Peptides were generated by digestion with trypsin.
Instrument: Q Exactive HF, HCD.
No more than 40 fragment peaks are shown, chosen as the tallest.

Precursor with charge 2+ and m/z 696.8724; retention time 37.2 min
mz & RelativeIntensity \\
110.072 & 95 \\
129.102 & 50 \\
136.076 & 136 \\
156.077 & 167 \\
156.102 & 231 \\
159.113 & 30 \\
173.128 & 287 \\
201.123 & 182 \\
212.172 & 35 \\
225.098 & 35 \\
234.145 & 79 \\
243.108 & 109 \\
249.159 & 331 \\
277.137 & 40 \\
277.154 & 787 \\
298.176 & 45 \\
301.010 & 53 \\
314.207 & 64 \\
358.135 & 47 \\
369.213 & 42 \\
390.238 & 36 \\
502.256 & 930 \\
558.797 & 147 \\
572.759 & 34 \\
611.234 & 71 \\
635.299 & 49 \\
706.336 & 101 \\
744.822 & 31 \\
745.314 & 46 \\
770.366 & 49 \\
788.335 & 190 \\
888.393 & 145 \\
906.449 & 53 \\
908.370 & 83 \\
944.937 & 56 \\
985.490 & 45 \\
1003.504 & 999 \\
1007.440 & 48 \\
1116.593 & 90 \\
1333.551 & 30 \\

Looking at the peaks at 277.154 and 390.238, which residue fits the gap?
Gap of 113.084 observed, consistent with residue mass 113.084 for leucine or isoleucine (L/I).

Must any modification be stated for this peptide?
Yes. To report: lactylation on K5.

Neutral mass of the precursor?
Evaluating 2 × (m/z − 1.00728) gives 1391.730 Da.

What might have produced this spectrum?
YLIPK[+72.0211]ASNAESK
Confidence in the match: fairly high

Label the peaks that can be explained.
1003.504 [y9]; 502.256 [y9++]; 277.154 [b2]; 249.159 [a2]; 558.797 [y10++]; 136.076 [immonium Y]; 706.336 [y7]; 1116.593 [y10]; 234.145 [y2]; 906.449 [y8]; 129.102 [y1-H2O]; 635.299 [y6]; 985.490 [y9-H2O]; 298.176 [PK[+72.0211] internal]; 369.213 [PK[+72.0211]A internal]; 390.238 [b3]

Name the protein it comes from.
14-3-3 protein zeta (LOC113202324, A0A6J1RTE7, Frankliniella occidentalis), residues 106 to 117; number of other genes with the same peptide: 1.

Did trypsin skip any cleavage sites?
No.

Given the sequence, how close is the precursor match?
That is an error of +0.4 ppm, since the calculated m/z is 696.8721.